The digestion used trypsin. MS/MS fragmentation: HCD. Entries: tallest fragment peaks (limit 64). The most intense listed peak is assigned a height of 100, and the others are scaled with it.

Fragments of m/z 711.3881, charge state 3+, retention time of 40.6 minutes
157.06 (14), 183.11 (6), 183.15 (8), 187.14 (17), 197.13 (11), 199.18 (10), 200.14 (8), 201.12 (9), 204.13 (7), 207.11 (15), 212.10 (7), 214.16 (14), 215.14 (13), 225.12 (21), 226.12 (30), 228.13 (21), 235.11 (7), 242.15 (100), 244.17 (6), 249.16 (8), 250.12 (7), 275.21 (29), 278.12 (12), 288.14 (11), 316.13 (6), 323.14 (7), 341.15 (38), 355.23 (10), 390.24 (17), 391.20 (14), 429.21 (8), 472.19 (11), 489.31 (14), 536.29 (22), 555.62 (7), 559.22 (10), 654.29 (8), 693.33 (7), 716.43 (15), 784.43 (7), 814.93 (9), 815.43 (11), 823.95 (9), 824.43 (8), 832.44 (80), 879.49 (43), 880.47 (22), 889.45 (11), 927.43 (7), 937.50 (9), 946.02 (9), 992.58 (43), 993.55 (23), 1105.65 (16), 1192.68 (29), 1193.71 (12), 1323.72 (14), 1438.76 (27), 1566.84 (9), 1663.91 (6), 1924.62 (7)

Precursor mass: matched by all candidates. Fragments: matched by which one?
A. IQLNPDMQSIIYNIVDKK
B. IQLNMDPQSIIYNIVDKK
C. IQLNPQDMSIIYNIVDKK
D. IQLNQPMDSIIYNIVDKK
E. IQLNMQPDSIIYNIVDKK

The answer is IQLNPQDMSIIYNIVDKK, option C.

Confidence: very high
Fragment matches: [(275.21, "y2"), (390.24, "y3"), (489.31, "y4"), (716.43, "y6"), (879.49, "y7"), (992.58, "y8"), (1105.65, "y9"), (1192.68, "y10"), (1323.72, "y11"), (1438.76, "y12"), (1566.84, "y13"), (832.44, "y14^2+"), (889.45, "y15^2+"), (946.02, "y16^2+"), (242.15, "b2"), (355.23, "b3"), (880.47, "y15-18^2+"), (937.50, "y16-17^2+"), (225.12, "b2-17"), (214.16, "a2"), (183.11, "int(SI-18)"), (200.14, "int(LN-28)"), (201.12, "int(SI)"), (212.10, "int(NP)"), (226.12, "int(PQ)"), (228.13, "int(LN)"), (250.12, "int(YN-28)"), (278.12, "int(YN)"), (341.15, "int(PQD)"), (391.20, "int(IYN)"), (472.19, "int(PQDM)"), (559.22, "int(PQDMS)")]